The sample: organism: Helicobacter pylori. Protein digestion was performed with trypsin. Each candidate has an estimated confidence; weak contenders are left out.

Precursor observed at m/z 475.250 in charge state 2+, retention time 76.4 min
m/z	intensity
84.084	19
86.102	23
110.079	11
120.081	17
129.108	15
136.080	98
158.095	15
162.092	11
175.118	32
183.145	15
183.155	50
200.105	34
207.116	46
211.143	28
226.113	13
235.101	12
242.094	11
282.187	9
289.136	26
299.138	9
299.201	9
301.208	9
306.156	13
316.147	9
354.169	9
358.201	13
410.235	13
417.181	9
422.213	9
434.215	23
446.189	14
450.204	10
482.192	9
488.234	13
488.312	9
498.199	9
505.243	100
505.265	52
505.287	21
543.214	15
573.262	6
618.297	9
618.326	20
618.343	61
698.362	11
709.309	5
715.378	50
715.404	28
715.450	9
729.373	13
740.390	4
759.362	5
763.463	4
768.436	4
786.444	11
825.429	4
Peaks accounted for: 618.343 -> y5, 207.116 -> a2, 175.118 -> y1, 715.404 -> y6, 289.136 -> y2-NH3, 434.215 -> y3, 158.095 -> y1-NH3, 306.156 -> y2, 358.201 -> y6^2, 488.234 -> y4-NH3, 698.362 -> y6-NH3, 786.444 -> y7
Sequences that fit:
#1 YAPLAQMR, probability 99%
PTMs: none; Elemental formula: C42H68N12O11S; Monoisotopic mass: 948.4851 Da; Backbone bonds with an ion: 6 of 7; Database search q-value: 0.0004; Neutral mass: 948.485 Da